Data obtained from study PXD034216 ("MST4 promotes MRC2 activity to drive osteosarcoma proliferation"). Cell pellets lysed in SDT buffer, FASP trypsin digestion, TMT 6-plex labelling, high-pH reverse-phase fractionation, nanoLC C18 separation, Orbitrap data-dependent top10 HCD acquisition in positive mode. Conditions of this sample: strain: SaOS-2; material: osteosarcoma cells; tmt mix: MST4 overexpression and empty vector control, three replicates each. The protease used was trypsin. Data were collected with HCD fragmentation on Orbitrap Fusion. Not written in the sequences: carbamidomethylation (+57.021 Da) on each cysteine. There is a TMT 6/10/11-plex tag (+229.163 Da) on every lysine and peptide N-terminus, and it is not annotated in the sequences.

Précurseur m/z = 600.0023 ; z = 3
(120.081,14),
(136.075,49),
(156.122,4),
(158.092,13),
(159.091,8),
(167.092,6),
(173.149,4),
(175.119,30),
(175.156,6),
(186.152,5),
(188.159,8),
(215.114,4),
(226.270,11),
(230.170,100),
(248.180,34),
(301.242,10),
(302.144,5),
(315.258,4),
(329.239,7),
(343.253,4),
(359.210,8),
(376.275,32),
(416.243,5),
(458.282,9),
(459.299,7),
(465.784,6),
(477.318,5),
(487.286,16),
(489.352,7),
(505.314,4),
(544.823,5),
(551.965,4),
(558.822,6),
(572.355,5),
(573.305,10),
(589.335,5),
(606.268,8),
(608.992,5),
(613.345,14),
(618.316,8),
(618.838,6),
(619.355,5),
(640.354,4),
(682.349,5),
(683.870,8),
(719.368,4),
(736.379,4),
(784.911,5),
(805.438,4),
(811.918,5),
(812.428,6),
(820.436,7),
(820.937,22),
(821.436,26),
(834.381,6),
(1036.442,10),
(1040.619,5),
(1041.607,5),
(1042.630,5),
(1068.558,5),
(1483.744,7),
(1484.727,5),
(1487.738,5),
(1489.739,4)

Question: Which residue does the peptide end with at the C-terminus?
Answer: Arginine (R)

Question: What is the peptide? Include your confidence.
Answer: VEDKWYSLSGR
How sure: 99%

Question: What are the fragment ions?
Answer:
136.075 → imm Y
158.092 → y1-NH3
159.091 → imm W
175.119 → y1
215.114 → y2-NH3
230.170 → tag ion
301.242 → a1
302.144 → y3-NH3
329.239 → b1
458.282 → b2
465.784 → b4++
558.822 → b5++
573.305 → b3
613.345 → y8++
640.354 → b6++
682.349 → y6
683.870 → b7++